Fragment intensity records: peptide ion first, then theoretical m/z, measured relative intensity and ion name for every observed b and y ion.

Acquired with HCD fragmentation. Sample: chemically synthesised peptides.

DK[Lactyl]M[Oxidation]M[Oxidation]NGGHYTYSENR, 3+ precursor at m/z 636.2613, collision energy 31
175.119	242	y1
289.162	523	y2
316.150	878	b2
334.654	22	y5^2
385.177	50	y6^2
463.186	279	b3
466.709	31	y7^2
505.237	524	y4
535.239	155	y8^2
563.749	145	y9^2
592.260	427	y10^2
610.221	38	b4
620.242	10	b10^2
668.300	664	y5
769.348	999	y6
932.411	709	y7
1069.470	67	y8
1126.491	70	y9
1138.429	5	b9
1183.513	32	y10

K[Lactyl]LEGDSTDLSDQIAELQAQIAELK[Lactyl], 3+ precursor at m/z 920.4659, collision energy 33
314.207	269	b2
443.250	285	b3
461.261	283	y3
516.248	236	b9^2
532.298	383	y4
559.764	216	b10^2
615.298	286	b5
617.278	460	b11^2
645.382	203	y5
702.330	125	b6
737.849	162	b13^2
773.368	126	b14^2
773.440	242	y6
803.378	141	b7
844.477	424	y7
894.431	323	b16^2
918.405	999	b8
972.536	355	y8
1031.489	382	b9
1085.620	262	y9
1118.521	208	b10
1214.663	558	y10
1233.548	223	b11
1285.700	939	y11
1361.607	551	b12
1398.784	155	y12
1474.691	154	b13

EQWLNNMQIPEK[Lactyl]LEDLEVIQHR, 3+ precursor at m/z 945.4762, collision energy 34
175.119	335	y1
258.108	561	b2
312.178	179	y2
440.236	268	y3
444.188	203	b3
553.320	263	y4
557.272	32	b4
569.796	25	y9^2
652.389	290	y5
726.396	62	y11^2
781.432	275	y6
785.358	79	b6
839.444	517	y13^2
894.516	348	y7
895.986	108	y14^2
916.398	35	b7
1009.543	343	y8
1027.499	37	b16^2
1044.457	36	b8
1138.585	540	y9
1139.578	349	y18^2
1251.669	338	y10
1451.785	170	y11
1580.828	61	y12
1677.881	999	y13
1790.965	54	y14

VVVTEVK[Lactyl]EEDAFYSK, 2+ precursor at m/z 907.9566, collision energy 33
147.113	623	y1
199.144	999	b2
234.145	330	y2
298.213	210	b3
397.208	348	y3
399.260	111	b4
528.303	172	b5
544.277	224	y4
615.314	279	y5
730.341	189	y6
859.383	273	y7
988.426	320	y8
1188.542	399	y9
1200.599	126	b10
1287.610	245	y10
1416.653	113	y11
1517.701	201	y12
1616.769	112	y13

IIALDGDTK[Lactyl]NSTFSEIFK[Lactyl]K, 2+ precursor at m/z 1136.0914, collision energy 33
147.113	187	y1
227.175	999	b2
298.213	832	b3
347.229	366	y2
494.297	650	y3
607.381	303	y4
736.424	136	y5
823.456	280	y6
970.524	290	y7
1071.572	237	y8
1158.604	377	y9
1272.647	443	y10
1472.763	264	y11
1573.811	185	y12
1745.859	173	y14
1860.886	105	y15

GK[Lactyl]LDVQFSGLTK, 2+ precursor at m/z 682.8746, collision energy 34
147.113	60	y1
248.160	151	y2
258.145	999	b2
361.245	46	y3
371.229	143	b3
418.266	167	y4
440.250	10	y8^2
486.256	63	b4
505.298	225	y5
585.324	23	b5
652.366	267	y6
654.364	21	y11^2
713.383	7	b6
780.425	213	y7
860.451	80	b7
879.493	245	y8
994.520	505	y9
1004.505	7	b9
1107.604	527	y10
1117.589	15	b10

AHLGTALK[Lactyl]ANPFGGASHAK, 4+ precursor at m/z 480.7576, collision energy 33
147.113	182	y1
209.103	320	b2
218.150	72	y2
257.143	17	y5^2
285.653	35	y6^2
291.152	36	y9^3
314.164	44	y7^2
322.187	185	b3
355.209	112	y3
379.209	63	b4
387.698	39	y8^2
432.751	67	b8^2
436.225	450	y9^2
442.241	118	y4
468.269	19	b9^2
480.257	130	b5
493.246	31	y10^2
513.278	55	y5
525.291	29	b10^2
551.294	490	b6
570.299	147	y6
571.309	46	y17^3
627.321	999	y7
628.823	27	y12^2
664.378	309	b7
774.389	333	y8
864.494	99	b8
871.442	374	y9
887.455	10	b18^2
935.531	60	b9
985.485	90	y10
1049.574	30	b10
1056.522	65	y11

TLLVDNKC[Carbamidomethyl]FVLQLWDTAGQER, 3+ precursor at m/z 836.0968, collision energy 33
175.119	111	y1
304.162	75	y2
489.242	195	y4
560.279	148	y5
661.326	373	y6
776.353	393	y7
962.433	999	y8
1075.517	691	y9
1203.575	486	y10
1316.659	455	y11
1730.930	85	b14